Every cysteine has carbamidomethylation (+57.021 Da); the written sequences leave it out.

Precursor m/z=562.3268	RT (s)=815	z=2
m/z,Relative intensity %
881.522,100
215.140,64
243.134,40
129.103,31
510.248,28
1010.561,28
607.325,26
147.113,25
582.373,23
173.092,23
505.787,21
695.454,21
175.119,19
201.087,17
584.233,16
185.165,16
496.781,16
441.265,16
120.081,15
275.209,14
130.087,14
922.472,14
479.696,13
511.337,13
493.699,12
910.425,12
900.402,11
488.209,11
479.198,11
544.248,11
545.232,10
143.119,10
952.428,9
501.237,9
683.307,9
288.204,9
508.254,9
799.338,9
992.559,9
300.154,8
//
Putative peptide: LQ(+0.98)GEIAHVKK
Confidence in the match: very strong, 99%
Modified residues: deamidation on Q2; Chemical formula: C50H86N14O15; Theoretical neutral mass: 1122.6397 Da; Precursor mass error: -0.6 ppm; Bonds covered: 8 of 9; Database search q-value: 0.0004; From protein: Keratin, type II cytoskeletal 2 epidermal (KRT2, P35908); Organism: Homo sapiens; Order taken from the database: H7-V8
Peak assignments: {"y1": 147.113, "y2": 275.209, "y4": 511.337, "y5": 582.373, "y6": 695.454, "y8": 881.522, "y8^2+": 441.265, "y9": 1010.561, "y9^2+": 505.787, "b2": 243.134, "b3": 300.154, "y1-H2O": 129.103, "y1-NH3": 130.087, "y9-H2O": 992.559, "y9-H2O^2+": 496.781, "a2": 215.140}

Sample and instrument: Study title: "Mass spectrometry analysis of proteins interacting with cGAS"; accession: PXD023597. Organism of origin: Homo sapiens. The sample: strain: HEK293A; material: cell lysate immunoprecipitate; extract: S-protein agarose pull-down, SDS-PAGE gel slices, trypsin digest. Cleavage enzyme: trypsin. The instrument was LTQ Orbitrap Elite, and the fragmentation method was HCD.